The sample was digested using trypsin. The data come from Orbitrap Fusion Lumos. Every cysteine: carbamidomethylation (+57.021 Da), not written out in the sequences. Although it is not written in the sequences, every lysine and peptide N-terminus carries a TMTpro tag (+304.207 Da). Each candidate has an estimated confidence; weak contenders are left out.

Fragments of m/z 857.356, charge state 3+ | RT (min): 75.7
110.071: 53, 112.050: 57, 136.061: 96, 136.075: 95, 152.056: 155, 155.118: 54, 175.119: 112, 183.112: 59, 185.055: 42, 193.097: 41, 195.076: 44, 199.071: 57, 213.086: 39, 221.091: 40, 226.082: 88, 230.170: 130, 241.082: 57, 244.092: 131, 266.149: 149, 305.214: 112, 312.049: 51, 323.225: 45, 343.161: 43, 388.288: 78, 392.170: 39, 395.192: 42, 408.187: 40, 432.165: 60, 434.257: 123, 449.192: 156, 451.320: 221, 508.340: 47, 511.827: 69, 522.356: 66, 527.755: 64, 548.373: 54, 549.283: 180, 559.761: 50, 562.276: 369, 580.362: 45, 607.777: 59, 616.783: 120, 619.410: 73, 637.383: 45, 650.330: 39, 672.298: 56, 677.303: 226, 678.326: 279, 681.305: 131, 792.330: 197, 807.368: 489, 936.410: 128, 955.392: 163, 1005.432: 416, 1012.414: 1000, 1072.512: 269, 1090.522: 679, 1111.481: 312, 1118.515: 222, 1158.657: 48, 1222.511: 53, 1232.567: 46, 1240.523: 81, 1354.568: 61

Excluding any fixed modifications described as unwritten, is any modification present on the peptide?
Yes, it bears phosphorylation on S6.

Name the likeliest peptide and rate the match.
EDEEES[+79.9663]LNEVGYDDIGGCR
Posterior probability: 0.99

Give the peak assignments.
[(136.075, "imm(Y)"), (175.119, "y1"), (193.097, "int. GY-CO"), (221.091, "int. GY"), (226.082, "int. NE-H2O"), (244.092, "int. NE"), (305.214, "cleaved tag"), (343.161, "int. NEV"), (392.170, "y3"), (432.165, "y4-NH3"), (434.257, "b1"), (449.192, "y4"), (549.283, "b2"), (562.276, "y5"), (650.330, "a3"), (677.303, "y6"), (678.326, "b3"), (792.330, "y7"), (807.368, "b4"), (936.410, "b5"), (955.392, "y8"), (1005.432, "b6-H3PO4"), (1012.414, "y9"), (1111.481, "y10"), (1118.515, "b7-H3PO4"), (1222.511, "y11-H2O"), (1232.567, "b8-H3PO4"), (1240.523, "y11"), (1354.568, "y12")]

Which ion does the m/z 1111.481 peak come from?
m/z 1111.481 represents y10, namely the last 10 residues (VGYDDIGGCR), charge 1+.

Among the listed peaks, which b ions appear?
b1, b2, b3, b4 and b5.

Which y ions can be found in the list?
y1, y3, y4, y5, y6, y7, y8, y9, y10, y11 and y12.